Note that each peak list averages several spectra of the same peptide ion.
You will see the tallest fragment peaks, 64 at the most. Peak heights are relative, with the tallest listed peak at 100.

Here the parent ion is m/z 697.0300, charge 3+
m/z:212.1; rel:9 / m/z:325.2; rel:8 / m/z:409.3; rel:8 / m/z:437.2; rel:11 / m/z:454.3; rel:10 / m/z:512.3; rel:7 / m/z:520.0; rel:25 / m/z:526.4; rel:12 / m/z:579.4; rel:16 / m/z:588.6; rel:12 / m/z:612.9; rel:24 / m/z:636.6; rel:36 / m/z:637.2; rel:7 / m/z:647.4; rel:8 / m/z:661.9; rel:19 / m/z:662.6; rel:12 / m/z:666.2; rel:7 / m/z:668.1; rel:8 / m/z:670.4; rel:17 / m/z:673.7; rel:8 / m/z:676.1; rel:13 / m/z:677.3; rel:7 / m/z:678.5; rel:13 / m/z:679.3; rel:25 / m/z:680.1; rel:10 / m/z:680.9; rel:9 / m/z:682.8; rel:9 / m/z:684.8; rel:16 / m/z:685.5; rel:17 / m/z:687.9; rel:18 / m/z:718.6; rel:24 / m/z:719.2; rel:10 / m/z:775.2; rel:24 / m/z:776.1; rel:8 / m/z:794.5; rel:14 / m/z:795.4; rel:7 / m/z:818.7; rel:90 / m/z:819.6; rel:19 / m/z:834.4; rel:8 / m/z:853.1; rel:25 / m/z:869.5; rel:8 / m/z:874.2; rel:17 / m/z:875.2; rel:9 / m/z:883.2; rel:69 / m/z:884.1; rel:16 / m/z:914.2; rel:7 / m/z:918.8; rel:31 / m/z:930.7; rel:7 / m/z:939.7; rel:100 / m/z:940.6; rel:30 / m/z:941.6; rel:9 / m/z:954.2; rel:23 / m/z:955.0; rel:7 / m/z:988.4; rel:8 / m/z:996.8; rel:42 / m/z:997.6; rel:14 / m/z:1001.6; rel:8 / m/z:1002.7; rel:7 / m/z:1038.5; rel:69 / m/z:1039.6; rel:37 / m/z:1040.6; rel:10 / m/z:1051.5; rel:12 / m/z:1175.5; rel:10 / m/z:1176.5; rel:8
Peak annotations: 212.1 b2+, 325.2 b3+, 437.2 b4-NH3+, 454.3 b4+, 520.0 y9++, 526.4 b9++, 588.6 y10++, 637.2 b6-NH3+, 647.4 y6+, 661.9 y11++, 718.6 y12++, 775.2 y13++, 794.5 y7+, 795.4 y7+ iso1, 818.7 y14++, 883.2 y15++, 930.7 y16-H2O++, 939.7 y16++, 996.8 y17++, 1038.5 y9+, 1039.6 y9+ iso1, 1051.5 b9+, 1175.5 y10+, 1176.5 y10+ iso1
Peptide: PNLESILFHPFFTNGVEK - 0.99
Modified residues: none; Formula: C99H145N23O27; Backbone bonds with an ion: 11 of 17; Order taken from the database: P10-F11, T13-K18

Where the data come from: Organism of origin: Schizosaccharomyces pombe. Dissociation method: CID. Fragment masses are of low resolution, good to about 0.5 m/z.